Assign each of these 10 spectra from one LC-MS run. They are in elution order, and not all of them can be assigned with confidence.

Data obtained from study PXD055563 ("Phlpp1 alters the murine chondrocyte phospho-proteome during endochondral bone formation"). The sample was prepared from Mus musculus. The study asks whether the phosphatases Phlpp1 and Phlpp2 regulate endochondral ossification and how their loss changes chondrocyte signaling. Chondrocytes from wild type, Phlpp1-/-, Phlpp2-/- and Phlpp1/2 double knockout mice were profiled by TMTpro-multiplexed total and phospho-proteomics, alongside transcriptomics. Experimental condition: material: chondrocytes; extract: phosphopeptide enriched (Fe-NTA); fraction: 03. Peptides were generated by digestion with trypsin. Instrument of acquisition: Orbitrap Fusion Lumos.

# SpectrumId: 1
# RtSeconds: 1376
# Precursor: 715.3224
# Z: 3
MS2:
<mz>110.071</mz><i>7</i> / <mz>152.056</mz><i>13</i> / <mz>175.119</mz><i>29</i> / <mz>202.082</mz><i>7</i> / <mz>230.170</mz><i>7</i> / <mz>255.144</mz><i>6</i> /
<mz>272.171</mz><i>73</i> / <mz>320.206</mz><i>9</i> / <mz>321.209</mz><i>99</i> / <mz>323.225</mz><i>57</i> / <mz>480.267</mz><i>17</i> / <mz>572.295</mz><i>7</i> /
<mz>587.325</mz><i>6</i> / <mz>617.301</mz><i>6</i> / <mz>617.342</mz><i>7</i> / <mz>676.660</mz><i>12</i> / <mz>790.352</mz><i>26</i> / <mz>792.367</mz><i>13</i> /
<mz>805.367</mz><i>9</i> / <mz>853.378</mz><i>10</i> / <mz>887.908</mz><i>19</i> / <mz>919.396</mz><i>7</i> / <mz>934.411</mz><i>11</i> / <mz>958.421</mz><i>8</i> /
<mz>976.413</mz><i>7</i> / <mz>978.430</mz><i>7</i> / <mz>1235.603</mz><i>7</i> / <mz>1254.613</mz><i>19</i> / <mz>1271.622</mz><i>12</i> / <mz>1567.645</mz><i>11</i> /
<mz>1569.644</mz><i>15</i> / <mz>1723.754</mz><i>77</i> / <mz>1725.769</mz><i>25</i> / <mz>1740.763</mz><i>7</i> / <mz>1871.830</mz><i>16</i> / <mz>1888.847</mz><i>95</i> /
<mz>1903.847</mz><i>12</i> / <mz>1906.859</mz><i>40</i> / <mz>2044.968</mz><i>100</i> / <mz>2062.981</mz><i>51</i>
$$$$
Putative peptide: not identified
Observed mass: 2142.945 Da

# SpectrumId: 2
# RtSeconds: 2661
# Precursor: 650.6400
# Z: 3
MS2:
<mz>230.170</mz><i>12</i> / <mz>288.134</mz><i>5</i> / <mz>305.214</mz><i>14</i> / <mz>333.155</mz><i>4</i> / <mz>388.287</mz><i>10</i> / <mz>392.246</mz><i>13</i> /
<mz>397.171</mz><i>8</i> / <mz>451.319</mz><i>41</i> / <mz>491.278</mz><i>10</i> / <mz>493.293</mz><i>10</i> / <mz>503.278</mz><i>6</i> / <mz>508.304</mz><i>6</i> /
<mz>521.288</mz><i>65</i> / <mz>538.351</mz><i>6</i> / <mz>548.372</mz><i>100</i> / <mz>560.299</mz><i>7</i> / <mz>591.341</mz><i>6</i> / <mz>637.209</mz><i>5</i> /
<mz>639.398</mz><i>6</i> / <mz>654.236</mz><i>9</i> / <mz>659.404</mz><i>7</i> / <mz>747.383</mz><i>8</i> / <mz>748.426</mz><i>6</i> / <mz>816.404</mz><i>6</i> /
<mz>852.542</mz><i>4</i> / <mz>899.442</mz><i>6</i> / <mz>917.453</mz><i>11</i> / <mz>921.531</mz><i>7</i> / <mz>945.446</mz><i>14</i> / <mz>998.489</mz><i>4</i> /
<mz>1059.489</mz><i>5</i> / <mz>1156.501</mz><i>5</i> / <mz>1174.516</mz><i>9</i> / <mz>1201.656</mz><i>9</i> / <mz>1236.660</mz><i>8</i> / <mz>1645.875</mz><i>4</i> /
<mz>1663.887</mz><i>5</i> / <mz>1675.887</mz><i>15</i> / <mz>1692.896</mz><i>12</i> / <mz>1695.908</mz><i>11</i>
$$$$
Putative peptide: (+304.21)-SEPES(+79.97)ENDEPK(+304.21) with an M+1 precursor
P(correct): 99%
Modified residues: a TMTpro tag on the N-terminus, phosphorylation on S5 and a TMTpro tag on K11
Intensity explained: 60%
Observed mass: 1948.898 Da (M+1 peak)
Assignments: 451.319 -> y1 | 548.372 -> y2 | 392.246 -> b1 | 521.288 -> b2 | 747.383 -> b4 | 659.404 -> y3-H2O | 503.278 -> b2-H2O | 816.404 -> b5-H3PO4 | 945.446 -> b6-H3PO4 | 1059.489 -> b7-H3PO4 | 1174.516 -> b8-H3PO4 | 493.293 -> a2 | 305.214 -> cleaved tag

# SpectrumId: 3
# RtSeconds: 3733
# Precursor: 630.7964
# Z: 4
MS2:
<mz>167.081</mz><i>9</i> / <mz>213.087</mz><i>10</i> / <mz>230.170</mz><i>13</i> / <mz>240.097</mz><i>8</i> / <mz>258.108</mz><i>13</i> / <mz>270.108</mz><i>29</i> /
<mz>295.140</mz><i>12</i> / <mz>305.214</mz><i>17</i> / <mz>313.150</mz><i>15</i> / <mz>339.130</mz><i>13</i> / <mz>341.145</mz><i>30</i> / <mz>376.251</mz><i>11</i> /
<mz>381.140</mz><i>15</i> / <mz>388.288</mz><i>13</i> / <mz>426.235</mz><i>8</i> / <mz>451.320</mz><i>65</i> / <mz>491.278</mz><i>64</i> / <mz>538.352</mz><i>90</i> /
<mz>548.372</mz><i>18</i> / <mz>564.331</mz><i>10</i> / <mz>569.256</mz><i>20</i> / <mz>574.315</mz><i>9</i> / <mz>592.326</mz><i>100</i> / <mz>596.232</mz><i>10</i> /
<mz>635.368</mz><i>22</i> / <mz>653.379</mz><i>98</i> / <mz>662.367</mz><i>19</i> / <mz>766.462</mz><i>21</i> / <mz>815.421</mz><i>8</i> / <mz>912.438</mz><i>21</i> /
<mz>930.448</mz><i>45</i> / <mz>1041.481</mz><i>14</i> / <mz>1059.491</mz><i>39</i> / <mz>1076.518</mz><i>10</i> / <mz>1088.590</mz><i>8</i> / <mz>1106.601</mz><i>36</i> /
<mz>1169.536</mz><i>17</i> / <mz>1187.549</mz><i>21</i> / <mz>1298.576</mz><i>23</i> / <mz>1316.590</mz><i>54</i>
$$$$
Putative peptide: (+304.21)-ADTPS(+79.97)GDEQEPN(+0.98)GALDSK(+304.21)
P(correct): 90%
Modified residues: a TMTpro tag on the N-terminus, phosphorylation on S5, deamidation on N12 and a TMTpro tag on K18
Precursor mass error: +0.1 ppm
Intensity explained: 78%
Observed mass: 2519.156 Da
Assignments: 451.320 -> y1 | 538.352 -> y2 | 653.379 -> y3 | 766.462 -> y4 | 1106.601 -> y8 | 376.251 -> b1 | 491.278 -> b2 | 592.326 -> b3 | 635.368 -> y3-H2O | 1088.590 -> y8-H2O | 574.315 -> b3-H2O | 815.421 -> b6-H3PO4 | 930.448 -> b7-H3PO4 | 1059.491 -> b8-H3PO4 | 1187.549 -> b9-H3PO4 | 1316.590 -> b10-H3PO4 | 564.331 -> a3 | 213.087 -> int(PN(+0.98)) | 240.097 -> int(EQ-H2O) | 258.108 -> int(EQ) | 270.108 -> int(PN(+0.98)G) | 341.145 -> int(PN(+0.98)GA) | 569.256 -> int(PN(+0.98)GALD) | 305.214 -> cleaved tag

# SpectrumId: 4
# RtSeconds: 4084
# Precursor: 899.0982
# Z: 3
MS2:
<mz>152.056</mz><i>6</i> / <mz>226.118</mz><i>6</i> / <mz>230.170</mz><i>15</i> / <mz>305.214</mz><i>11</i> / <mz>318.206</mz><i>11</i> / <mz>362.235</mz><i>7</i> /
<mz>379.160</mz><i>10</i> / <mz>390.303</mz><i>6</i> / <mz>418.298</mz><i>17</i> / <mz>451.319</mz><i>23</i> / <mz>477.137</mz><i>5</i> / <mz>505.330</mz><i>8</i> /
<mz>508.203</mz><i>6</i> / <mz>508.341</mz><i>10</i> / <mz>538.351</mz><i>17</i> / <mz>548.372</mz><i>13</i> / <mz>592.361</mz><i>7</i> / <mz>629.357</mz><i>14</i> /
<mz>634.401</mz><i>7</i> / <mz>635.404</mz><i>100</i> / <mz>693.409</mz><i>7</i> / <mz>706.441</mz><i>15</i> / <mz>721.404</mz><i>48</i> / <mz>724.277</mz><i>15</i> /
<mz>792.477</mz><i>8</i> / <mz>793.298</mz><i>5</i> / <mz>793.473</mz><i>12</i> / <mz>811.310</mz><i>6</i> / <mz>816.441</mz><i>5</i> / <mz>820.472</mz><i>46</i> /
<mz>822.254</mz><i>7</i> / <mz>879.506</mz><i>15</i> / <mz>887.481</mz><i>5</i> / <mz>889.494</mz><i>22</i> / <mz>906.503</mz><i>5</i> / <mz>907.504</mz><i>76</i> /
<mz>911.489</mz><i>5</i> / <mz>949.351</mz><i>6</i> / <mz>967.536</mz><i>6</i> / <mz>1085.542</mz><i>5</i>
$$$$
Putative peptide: (+304.21)-ISSEVSPPS(+79.97)DETDSSSAPSK(+304.21)
P(correct): 60%
Lower-ranked matches: (+304.21)-ISSEVSPPSDET(+79.97)DSSSAPSK(+304.21), probability 30%
Too few site-determining ions to place the modification firmly.
Observed mass: 2694.273 Da
Assignments (first sequence): 451.319 -> y1 | 538.351 -> y2 | 635.404 -> y3 | 318.206 -> y3²⁺ | 706.441 -> y4 | 793.473 -> y5 | 967.536 -> y7 | 418.298 -> b1 | 505.330 -> b2 | 592.361 -> b3 | 721.404 -> b4 | 820.472 -> b5 | 907.504 -> b6 | 889.494 -> b6-H2O | 390.303 -> a1 | 693.409 -> a4 | 792.477 -> a5 | 879.506 -> a6 | 477.137 -> int(PPS(+79.97)D) | 305.214 -> cleaved tag

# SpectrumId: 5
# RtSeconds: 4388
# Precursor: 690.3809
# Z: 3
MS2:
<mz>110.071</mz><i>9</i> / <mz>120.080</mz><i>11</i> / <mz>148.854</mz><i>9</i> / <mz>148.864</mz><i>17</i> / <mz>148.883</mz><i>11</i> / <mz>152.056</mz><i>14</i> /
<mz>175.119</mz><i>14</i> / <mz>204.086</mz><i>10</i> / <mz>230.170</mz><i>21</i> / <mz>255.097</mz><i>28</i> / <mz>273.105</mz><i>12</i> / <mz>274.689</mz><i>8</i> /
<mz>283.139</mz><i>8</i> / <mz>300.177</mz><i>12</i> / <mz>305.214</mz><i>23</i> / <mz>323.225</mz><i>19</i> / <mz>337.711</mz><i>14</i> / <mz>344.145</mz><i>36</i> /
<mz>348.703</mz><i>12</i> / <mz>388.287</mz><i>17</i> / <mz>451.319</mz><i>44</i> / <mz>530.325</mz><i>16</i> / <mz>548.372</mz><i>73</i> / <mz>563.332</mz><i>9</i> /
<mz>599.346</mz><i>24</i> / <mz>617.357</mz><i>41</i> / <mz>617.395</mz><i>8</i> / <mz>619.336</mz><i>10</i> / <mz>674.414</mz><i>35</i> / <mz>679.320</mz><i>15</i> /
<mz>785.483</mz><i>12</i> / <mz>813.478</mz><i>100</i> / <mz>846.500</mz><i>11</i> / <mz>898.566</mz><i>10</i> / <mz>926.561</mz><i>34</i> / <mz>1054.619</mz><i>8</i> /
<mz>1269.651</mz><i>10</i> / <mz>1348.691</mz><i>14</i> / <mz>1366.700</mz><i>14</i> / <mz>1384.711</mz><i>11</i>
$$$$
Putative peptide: (+304.21)-PQSPVIQATAGS(+79.97)PK(+304.21)
P(correct): 99%
Modified residues: a TMTpro tag on the N-terminus, phosphorylation on S12 and a TMTpro tag on K14
Precursor mass error: -0.3 ppm
Intensity explained: 58%
Observed mass: 2068.121 Da
Assignments: 451.319 -> y1 | 548.372 -> y2 | 274.689 -> y2²⁺ | 530.325 -> b2 | 617.357 -> b3 | 813.478 -> b5 | 926.561 -> b6 | 1054.619 -> b7 | 617.395 -> y3-H3PO4 | 674.414 -> y4-H3PO4 | 337.711 -> y4-H3PO4²⁺ | 846.500 -> y6-H3PO4 | 599.346 -> b3-H2O | 785.483 -> a5 | 898.566 -> a6 | 305.214 -> cleaved tag

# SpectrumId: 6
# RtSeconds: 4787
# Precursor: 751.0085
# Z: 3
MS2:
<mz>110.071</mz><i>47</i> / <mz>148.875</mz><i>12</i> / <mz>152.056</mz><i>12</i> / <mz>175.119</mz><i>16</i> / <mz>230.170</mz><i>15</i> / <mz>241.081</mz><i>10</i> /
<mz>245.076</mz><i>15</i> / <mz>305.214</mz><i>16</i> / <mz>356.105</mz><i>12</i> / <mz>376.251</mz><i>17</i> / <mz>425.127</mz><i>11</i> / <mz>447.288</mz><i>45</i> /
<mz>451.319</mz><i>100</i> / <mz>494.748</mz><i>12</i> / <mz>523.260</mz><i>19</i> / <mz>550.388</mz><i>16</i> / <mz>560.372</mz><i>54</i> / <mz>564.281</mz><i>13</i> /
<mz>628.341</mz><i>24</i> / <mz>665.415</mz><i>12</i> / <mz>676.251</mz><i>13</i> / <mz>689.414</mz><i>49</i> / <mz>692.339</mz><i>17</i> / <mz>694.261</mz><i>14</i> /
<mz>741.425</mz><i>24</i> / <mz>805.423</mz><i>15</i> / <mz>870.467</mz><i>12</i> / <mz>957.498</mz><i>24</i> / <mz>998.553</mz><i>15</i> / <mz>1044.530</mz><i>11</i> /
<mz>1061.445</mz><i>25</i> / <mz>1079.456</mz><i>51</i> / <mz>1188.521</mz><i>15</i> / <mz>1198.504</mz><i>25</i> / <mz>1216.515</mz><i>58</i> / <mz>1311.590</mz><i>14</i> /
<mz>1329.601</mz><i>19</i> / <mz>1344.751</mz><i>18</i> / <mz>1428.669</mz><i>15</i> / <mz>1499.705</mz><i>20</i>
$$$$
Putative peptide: (+304.21)-AALEDS(+79.97)N(+0.98)GSSELQEIM(+15.99)R
P(correct): 90%
Modified residues: a TMTpro tag on the N-terminus, phosphorylation on S6, deamidation on N7 and oxidation on M16
Precursor mass error: -0.5 ppm
Intensity explained: 36%
Observed mass: 2250.004 Da
Assignments: 175.119 -> y1 | 564.281 -> y4 | 692.339 -> y5 | 805.423 -> y6 | 376.251 -> b1 | 447.288 -> b2 | 560.372 -> b3 | 689.414 -> b4 | 628.341 -> y5-CH4SO | 741.425 -> y6-CH4SO | 870.467 -> y7-CH4SO | 957.498 -> y8-CH4SO | 1044.530 -> y9-CH4SO | 305.214 -> cleaved tag

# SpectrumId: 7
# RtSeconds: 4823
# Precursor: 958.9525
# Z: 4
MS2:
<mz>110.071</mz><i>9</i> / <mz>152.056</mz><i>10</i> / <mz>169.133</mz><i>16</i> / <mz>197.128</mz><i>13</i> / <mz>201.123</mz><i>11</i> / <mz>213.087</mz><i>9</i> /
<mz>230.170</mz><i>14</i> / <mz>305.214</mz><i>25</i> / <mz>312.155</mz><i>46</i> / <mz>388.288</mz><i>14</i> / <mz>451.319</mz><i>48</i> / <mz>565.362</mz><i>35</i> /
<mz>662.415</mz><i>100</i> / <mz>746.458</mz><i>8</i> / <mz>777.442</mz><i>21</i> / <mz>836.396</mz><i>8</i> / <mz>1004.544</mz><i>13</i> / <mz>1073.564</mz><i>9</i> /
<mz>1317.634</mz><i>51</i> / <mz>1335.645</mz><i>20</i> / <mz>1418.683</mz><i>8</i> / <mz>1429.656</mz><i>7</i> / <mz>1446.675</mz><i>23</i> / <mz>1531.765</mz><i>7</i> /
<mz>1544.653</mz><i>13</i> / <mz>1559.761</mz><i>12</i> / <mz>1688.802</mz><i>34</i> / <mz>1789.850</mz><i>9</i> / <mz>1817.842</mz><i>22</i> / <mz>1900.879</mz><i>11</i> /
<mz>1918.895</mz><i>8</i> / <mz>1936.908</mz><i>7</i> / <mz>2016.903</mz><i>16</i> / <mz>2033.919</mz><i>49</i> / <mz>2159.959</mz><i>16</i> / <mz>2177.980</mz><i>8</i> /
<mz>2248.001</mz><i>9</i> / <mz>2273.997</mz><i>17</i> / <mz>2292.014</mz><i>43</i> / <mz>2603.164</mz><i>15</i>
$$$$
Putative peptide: (+304.21)-REREES(+79.97)EDELEETNGSNPVDIEIDPNK(+304.21) with an M+1 precursor
P(correct): 70%
Lower-ranked matches: (+304.21)-REREESEDELEET(+79.97)N(+0.98)GSNPVDIEIDPNK(+304.21), probability 15%
Observed mass: 3831.781 Da (M+1 peak)
Assignments (first sequence): 451.319 -> y1 | 565.362 -> y2 | 662.415 -> y3 | 777.442 -> y4 | 746.458 -> b3 | 1004.544 -> b5 | 1544.653 -> b9 | 1073.564 -> b6-H3PO4 | 1317.634 -> b8-H3PO4 | 1446.675 -> b9-H3PO4 | 1559.761 -> b10-H3PO4 | 1688.802 -> b11-H3PO4 | 1817.842 -> b12-H3PO4 | 1918.895 -> b13-H3PO4 | 169.133 -> int(PV-CO) | 197.128 -> int(PV) | 213.087 -> int(DP) | 312.155 -> int(PVD) | 305.214 -> cleaved tag

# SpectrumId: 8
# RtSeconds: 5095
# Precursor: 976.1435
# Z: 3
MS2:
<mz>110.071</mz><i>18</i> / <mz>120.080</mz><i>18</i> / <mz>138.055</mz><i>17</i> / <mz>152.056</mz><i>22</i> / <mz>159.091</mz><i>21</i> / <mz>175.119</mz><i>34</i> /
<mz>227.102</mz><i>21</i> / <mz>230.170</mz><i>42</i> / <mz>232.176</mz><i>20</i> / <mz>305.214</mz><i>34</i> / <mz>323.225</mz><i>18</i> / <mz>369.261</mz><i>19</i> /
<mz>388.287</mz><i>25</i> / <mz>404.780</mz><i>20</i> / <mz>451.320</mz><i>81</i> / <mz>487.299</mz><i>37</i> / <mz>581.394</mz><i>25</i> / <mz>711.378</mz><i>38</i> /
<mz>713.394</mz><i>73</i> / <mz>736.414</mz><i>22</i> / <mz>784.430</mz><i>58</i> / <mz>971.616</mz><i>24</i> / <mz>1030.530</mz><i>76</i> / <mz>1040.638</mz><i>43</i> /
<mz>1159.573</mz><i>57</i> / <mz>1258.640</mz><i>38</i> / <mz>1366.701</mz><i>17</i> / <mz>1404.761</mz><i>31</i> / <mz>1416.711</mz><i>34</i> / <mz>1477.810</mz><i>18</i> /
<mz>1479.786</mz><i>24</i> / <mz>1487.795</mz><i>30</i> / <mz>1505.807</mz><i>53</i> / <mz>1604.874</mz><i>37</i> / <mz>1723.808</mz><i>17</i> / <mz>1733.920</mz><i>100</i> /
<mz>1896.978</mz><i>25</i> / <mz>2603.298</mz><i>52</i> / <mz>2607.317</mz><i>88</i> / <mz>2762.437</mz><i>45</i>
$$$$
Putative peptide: (+304.21)-K(+304.21)AYS(+79.97)FC(+57.02)GTVEYM(+15.99)APEVVNR with an M+1 precursor
P(correct): 80%
Lower-ranked matches: (+304.21)-K(+304.21)AYSFC(+57.02)GT(+79.97)VEYM(+15.99)APEVVNR with an M+1 precursor, probability 20%
Too few site-determining ions to place the modification firmly.
Observed mass: 2925.409 Da (M+1 peak)
Assignments (first sequence): 175.119 -> y1 | 487.299 -> y4 | 713.394 -> y6 | 784.430 -> y7 | 369.261 -> b1²⁺ | 404.780 -> b2²⁺ | 971.616 -> b3 | 1030.530 -> y9-CH4SO | 1159.573 -> y10-CH4SO | 1258.640 -> y11-CH4SO | 1416.711 -> y13-CH4SO | 1723.808 -> y15-CH4SO | 1040.638 -> b4-H3PO4 | 1404.761 -> b7-H3PO4 | 1505.807 -> b8-H3PO4 | 1604.874 -> b9-H3PO4 | 1733.920 -> b10-H3PO4 | 1896.978 -> b11-H3PO4 | 120.080 -> imm(F) | 305.214 -> cleaved tag

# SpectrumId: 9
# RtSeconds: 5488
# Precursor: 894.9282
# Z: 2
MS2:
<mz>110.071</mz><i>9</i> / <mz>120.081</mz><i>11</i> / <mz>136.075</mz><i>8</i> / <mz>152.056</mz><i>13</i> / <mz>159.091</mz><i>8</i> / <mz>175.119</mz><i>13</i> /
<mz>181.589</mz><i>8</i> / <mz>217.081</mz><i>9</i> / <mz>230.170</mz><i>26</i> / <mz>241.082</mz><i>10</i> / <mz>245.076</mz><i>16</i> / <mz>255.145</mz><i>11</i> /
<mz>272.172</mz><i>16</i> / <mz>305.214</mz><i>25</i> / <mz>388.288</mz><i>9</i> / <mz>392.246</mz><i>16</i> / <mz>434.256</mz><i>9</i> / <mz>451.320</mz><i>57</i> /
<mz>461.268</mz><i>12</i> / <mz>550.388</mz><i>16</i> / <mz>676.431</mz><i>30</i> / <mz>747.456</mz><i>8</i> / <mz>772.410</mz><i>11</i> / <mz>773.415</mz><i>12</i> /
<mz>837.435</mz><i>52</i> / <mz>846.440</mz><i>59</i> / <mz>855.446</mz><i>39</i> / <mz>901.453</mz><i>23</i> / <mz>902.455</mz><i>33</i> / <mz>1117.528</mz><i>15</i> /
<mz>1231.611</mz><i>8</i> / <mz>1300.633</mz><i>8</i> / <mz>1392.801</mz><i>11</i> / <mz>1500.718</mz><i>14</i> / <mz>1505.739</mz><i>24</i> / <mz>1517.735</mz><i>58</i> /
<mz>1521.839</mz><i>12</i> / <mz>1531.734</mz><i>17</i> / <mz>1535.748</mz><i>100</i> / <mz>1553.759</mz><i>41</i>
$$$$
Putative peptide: (+304.21)-SS(+79.97)ITDENWLSPR
P(correct): 85%
Modified residues: a TMTpro tag on the N-terminus and phosphorylation on S2
Precursor mass error: +0.1 ppm
Intensity explained: 17%
Observed mass: 1787.842 Da
Assignments: 175.119 -> y1 | 272.172 -> y2 | 772.410 -> y6 | 901.453 -> y7 | 1117.528 -> y9 | 392.246 -> b1 | 255.145 -> y2-NH3 | 461.268 -> b2-H3PO4 | 159.091 -> imm(W) | 305.214 -> cleaved tag

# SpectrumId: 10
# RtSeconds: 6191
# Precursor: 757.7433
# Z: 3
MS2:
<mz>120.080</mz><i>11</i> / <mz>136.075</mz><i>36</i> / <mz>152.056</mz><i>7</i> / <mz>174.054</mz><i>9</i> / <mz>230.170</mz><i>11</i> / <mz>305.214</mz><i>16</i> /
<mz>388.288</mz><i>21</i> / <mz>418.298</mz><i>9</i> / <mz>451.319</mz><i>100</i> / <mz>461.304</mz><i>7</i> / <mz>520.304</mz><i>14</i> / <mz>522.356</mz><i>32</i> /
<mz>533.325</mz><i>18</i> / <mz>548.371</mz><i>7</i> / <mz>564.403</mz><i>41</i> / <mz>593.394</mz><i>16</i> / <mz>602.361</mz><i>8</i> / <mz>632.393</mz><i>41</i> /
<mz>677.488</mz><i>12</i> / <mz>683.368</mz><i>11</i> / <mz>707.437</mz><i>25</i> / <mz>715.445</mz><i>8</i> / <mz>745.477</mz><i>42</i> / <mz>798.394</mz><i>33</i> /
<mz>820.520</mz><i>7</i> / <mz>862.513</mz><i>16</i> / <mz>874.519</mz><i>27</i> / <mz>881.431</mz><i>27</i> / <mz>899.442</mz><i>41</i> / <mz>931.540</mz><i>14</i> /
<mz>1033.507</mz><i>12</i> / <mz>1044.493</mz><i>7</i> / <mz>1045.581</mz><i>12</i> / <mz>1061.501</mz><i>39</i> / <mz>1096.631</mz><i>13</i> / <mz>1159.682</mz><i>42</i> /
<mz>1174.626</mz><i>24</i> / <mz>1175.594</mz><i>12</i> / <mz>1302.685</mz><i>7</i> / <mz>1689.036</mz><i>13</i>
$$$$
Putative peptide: (+304.21)-GGTYDTYIGSGW(+31.99)LIK(+304.21)
P(correct): 85%
Modified residues: a TMTpro tag on the N-terminus, dioxidation on W12 and a TMTpro tag on K15
Precursor mass error: +0.0 ppm
Intensity explained: 43%
Observed mass: 2270.208 Da
Assignments: 451.319 -> y1 | 564.403 -> y2 | 677.488 -> y3 | 1096.631 -> y7 | 520.304 -> b3 | 683.368 -> b4 | 798.394 -> b5 | 899.442 -> b6 | 1175.594 -> b8 | 881.431 -> b6-H2O | 1044.493 -> b7-H2O | 136.075 -> imm(Y) | 305.214 -> cleaved tag